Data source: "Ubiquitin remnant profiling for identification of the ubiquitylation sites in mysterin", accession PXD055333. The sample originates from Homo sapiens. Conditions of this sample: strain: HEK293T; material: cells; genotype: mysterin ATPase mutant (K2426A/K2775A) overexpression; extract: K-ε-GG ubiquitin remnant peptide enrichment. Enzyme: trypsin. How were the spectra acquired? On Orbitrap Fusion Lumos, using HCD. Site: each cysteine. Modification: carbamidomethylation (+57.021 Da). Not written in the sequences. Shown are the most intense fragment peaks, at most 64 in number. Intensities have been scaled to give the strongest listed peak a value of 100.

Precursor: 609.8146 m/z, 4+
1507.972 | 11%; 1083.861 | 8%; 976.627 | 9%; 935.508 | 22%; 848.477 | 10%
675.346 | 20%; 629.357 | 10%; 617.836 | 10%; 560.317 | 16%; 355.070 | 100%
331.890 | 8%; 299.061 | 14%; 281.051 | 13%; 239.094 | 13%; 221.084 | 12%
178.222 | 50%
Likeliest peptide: K(+114.04)GVEFPMADLDALSPIHTPQR
ID confidence: 90%
Next best: none
Mods: a diglycine remnant of ubiquitin on K1 | Molecular formula: C107H170N30O33S | Cleavages seen: 5 of 20 | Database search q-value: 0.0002 | From protein: TOM1-like protein 2 (TOM1L2, Q6ZVM7) | Organism: Homo sapiens | Residues whose order the peaks leave open: K1-F5, P6-L10, A12-L13, P15-R21
Ion assignments: 935.508 -> y8, 675.346 -> b5, 560.317 -> y10 2+, 617.836 -> y11 2+, 848.477 -> y7